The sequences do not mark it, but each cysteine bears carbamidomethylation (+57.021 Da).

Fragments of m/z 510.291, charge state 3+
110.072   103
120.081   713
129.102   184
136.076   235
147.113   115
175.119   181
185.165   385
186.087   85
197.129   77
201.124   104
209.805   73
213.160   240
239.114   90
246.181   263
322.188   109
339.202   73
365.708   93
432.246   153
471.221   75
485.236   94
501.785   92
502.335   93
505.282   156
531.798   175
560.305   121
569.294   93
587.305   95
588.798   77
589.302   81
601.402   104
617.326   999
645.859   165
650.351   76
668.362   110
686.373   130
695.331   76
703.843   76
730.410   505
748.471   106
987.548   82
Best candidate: LVVTESGILGQADVK (confidence 0.99)
Elemental formula: C67H117N17O23; Calculated monoisotopic mass: 1527.8508 Da; From protein: Indole-3-glycerol phosphate synthase (trpC, Q0K6I0); Location: 222-236; Organism: Cupriavidus necator; Stretches of unproven order: L1-V2, V3-E5, S6-G7, A12-D13
Fragment matches:
110.072   103 = ?
120.081   713 = ?
129.102   184 = y1-H2O
136.076   235 = ?
147.113   115 = y1
175.119   181 = ?
185.165   385 = a2
186.087   85 = int(GQ)
197.129   77 = ?
201.124   104 = int(VT)
209.805   73 = ?
213.160   240 = b2
239.114   90 = ?
246.181   263 = y2
322.188   109 = ?
339.202   73 = ?
365.708   93 = y7 2+
432.246   153 = y4
471.221   75 = ?
485.236   94 = ?
501.785   92 = ?
502.335   93 = ?
505.282   156 = ?
531.798   175 = ?
560.305   121 = y5
569.294   93 = ?
587.305   95 = ?
588.798   77 = ?
589.302   81 = ?
601.402   104 = ?
617.326   999 = y6
645.859   165 = ?
650.351   76 = ?
668.362   110 = b7-H2O
686.373   130 = b7
695.331   76 = ?
703.843   76 = ?
730.410   505 = y7
748.471   106 = ?
987.548   82 = y10

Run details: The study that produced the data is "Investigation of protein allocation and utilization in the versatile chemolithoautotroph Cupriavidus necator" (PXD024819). The sample under study is from Cupriavidus necator H16. Enzymatic digestion was performed using trypsin. The measurements used Q Exactive HF as the mass spectrometer and HCD for fragmentation.